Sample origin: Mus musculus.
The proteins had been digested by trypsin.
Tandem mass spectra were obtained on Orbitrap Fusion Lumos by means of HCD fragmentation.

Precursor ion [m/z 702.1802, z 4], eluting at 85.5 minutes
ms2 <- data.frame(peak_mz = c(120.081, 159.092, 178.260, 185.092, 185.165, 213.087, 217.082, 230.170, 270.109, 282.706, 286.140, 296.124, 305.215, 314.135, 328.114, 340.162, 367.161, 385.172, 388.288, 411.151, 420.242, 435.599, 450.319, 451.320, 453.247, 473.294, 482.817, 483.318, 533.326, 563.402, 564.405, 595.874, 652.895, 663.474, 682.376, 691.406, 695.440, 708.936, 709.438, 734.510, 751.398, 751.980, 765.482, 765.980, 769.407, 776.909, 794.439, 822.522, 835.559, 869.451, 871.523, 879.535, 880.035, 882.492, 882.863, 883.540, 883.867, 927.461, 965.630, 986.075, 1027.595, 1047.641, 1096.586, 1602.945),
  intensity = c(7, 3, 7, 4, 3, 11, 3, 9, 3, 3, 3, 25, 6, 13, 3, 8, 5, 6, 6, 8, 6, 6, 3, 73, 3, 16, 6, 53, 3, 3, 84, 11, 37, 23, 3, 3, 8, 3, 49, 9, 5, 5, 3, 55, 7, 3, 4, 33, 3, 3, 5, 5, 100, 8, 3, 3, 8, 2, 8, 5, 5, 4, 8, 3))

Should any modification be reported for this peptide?
Yes. On the peptide: a TMTpro tag on the N-terminus, a TMTpro tag on K3 and a TMTpro tag on K17.

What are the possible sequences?
(+304.21)-DIK(+304.21)PQNLLLDPDTAVLK(+304.21)
Confidence: 0.99

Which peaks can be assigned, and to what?
185.09: internal-DP-CO, 213.09: internal-DP, 217.08: internal-DT, 282.71: y2++, 296.12: internal-PDT-H2O, 305.22: whole tag, 314.14: internal-PDT, 328.11: internal-DPD, 340.16: internal-PQN, 385.17: internal-PDTA, 420.24: b1+, 451.32: y1+, 453.25: internal-PQNL, 483.32: b3++, 533.33: b2+, 564.41: y2+, 595.87: b5++, 652.90: b6++, 663.47: y3+, 709.44: b7++, 734.51: y4+, 765.98: b8++, 822.52: b9++, 835.56: y5+, 871.52: b10-NH3++, 880.04: b10++, 965.63: b3+, 986.08: b12++, 1027.60: b13-H2O++, 1047.64: y7+